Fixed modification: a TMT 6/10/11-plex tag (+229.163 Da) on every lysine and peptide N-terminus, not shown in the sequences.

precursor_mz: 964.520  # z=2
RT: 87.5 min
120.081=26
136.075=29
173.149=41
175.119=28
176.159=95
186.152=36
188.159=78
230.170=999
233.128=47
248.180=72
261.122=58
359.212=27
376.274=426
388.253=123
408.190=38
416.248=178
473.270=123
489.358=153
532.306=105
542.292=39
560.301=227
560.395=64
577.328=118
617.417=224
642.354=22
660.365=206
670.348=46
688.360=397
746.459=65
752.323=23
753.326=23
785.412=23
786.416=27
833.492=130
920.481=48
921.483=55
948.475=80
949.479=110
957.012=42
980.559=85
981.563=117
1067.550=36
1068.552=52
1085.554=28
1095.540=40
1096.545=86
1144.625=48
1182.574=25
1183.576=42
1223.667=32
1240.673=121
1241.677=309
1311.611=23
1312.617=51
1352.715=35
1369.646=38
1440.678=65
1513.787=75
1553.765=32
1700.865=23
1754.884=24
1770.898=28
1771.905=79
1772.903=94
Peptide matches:
#1 WGSQPYFSEGALK [99%]
Share of listed intensity explained: 68%; Bond coverage: 12 of 12; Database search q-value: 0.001; Source protein: UPAR/Ly6 domain-containing protein cold (cold, Q9VPR7); Position in protein: 61-73; Species: Drosophila melanogaster; Precursor neutral mass: 1927.025 Da; Order taken from the database: none
Annotation: 376.274 (y1); 489.358 (y2); 560.395 (y3); 617.417 (y4); 746.459 (y5); 833.492 (y6); 980.559 (y7); 1240.673 (y9); 416.248 (b1); 473.270 (b2); 560.301 (b3); 688.360 (b4); 785.412 (b5); 948.475 (b6); 1095.540 (b7); 1182.574 (b8); 1311.611 (b9); 542.292 (b3-H2O); 670.348 (b4-H2O); 388.253 (a1); 532.306 (a3); 660.365 (a4); 920.481 (a6); 1067.550 (a7); 233.128 (internal-PY-CO); 261.122 (internal-PY); 408.190 (internal-PYF); 120.081 (imm F); 136.075 (imm Y); 230.170 (whole tag); 921.483 (a6 iso1)

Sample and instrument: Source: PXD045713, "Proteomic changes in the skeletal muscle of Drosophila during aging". The specimen is from Drosophila melanogaster. Thoraces (50 per sample) homogenised in 8 M urea, LysC/trypsin digestion, TMT 10-plex labelling, pooled, basic pH reverse-phase fractionation, acidic pH C18 nanoLC-MS/MS on Orbitrap Fusion, data-dependent HCD. Experimental condition: run type: fraction series; strain: w1118; material: thorax (skeletal muscle), male; mixed conditions: age 1 week and 8 weeks; fraction: 3. The protease used was trypsin. Spectra from Orbitrap Fusion, fragmentation method HCD.